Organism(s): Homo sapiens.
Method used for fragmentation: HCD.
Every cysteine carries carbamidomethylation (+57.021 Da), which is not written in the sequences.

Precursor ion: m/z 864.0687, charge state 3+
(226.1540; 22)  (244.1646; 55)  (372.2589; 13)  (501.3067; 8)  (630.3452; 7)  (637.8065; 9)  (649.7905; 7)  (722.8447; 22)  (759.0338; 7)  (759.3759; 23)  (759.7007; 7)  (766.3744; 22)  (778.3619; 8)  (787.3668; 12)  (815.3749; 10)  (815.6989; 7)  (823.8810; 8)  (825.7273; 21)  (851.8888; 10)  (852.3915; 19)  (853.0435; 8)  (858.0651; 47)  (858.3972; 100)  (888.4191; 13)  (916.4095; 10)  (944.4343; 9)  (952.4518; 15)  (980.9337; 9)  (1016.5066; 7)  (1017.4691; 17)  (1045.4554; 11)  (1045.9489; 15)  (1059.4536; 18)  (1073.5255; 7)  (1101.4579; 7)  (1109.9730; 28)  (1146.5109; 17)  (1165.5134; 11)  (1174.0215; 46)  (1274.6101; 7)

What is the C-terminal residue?
K (lysine).

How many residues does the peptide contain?
It has 21 residues.

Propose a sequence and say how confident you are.
DAEENKKEDKEKEEEEEEKPK
Assignment confidence: confident

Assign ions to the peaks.
858.40 (precursor-NH3+++), 244.16 (y2+), 858.07 (precursor-H2O+++), 1174.02 (b19++), 1109.97 (b18++), 759.38 (y6+), 722.84 (b12++), 766.37 (y12++), 226.15 (y2-H2O+), 825.73 (y20+++), 852.39 (b14++ isotope), 1059.45 (b9+), 1146.51 (y9+), 1017.47 (y8+), 1045.95 (b17++ isotope), 952.45 (y15++), 372.26 (y3+), 888.42 (y7+), 787.37 (b13++), 1165.51 (b19-NH3++), 1045.46 (b17++), 916.41 (b15++), 851.89 (b14++), 637.81 (y10++), 980.93 (b16++), 944.43 (b8+), 778.36 (b13-H2O++), 823.88 (y13++), 501.31 (y4+), 649.79 (b11-H2O++), 1274.61 (y10+), 1016.51 (y16++), 1073.53 (y17++), 759.03 (y18+++), 1101.46 (b18-NH3++), 630.35 (y5+)